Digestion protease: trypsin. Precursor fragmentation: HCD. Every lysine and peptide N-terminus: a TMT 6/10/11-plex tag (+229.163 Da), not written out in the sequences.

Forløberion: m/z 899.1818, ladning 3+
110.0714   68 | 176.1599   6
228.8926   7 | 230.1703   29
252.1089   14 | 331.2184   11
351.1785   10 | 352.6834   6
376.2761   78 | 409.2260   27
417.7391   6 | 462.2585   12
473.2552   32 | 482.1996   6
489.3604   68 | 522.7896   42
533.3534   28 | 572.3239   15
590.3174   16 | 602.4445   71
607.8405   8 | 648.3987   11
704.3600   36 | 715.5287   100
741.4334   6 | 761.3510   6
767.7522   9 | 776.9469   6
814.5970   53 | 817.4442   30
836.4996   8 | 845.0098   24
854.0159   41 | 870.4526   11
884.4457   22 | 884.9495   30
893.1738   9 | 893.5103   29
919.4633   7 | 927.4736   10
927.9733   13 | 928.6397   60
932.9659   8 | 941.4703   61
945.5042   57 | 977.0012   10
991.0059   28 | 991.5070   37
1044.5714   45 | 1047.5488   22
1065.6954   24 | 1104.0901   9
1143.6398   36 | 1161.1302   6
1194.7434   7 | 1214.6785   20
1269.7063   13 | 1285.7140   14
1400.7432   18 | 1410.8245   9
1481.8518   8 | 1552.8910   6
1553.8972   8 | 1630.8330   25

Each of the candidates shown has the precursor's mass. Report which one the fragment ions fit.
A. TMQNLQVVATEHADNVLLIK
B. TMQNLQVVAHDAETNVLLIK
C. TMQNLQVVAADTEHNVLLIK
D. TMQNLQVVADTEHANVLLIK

The answer is C. Counting the matched b and y ions gives 24 for A, 24 for B, 32 for C and 24 for D.

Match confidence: 99%
Ion assignments:
715.5287 y(4)+
376.2761 y(1)+
602.4445 y(3)+
110.0714 immonium H
489.3604 y(2)+
941.4703 b(15)++
928.6397 y(6)+
945.5042 b(6)+
814.5970 y(5)+
1044.5714 b(7)+
991.5070 b(16)++ 13C
1143.6398 b(8)+
704.3600 b(4)+
884.9495 b(14)++ 13C
817.4442 b(5)+
230.1703 tag ion
893.5103 precursor-NH3+++
533.3534 y(7)++
991.0059 b(16)++
1630.8330 b(13)+
1065.6954 y(7)+
884.4457 b(14)++
1047.5488 b(17)++
1214.6785 b(9)+
1400.7432 b(11)+
590.3174 b(3)+
252.1089 internal HN
1285.7140 b(10)+
462.2585 b(2)+
331.2184 b(1)+
648.3987 y(9)++
351.1785 internal HNV
1104.0901 b(18)++
893.1738 precursor-H2O+++
1410.8245 y(10)+
932.9659 b(15)-NH3++
1481.8518 y(11)+
1553.8972 y(12)+ 13C
1194.7434 y(8)+
776.9469 y(12)++
482.1996 internal TEHN
741.4334 y(11)++
1552.8910 y(12)+